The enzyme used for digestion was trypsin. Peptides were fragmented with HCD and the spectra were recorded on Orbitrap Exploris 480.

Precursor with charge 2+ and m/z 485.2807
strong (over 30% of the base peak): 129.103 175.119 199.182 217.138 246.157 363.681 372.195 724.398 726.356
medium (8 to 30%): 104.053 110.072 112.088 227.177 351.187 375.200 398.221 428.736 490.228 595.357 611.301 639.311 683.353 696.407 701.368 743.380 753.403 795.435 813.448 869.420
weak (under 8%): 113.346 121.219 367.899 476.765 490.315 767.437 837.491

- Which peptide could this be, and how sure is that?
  {"LLPRDEAR": 0.99}

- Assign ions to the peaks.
  - 112.088: imm R-NH3
- 175.119: y1
- 199.182: a2
- 227.177: b2
- 246.157: y2
- 363.681: y6-NH3++
- 372.195: y6++
- 375.200: y3
- 398.221: b7++
- 428.736: y7++
- 476.765: precursor-NH3++
- 490.228: y4
- 595.357: b5
- 696.407: a6
- 724.398: b6
- 726.356: y6-NH3
- 743.380: y6
- 767.437: a7
- 795.435: b7

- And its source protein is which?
  Lysophospholipase (C3Y92_16625, A0A4P6I487, Solidesulfovibrio carbinolicus), residues 64 to 71.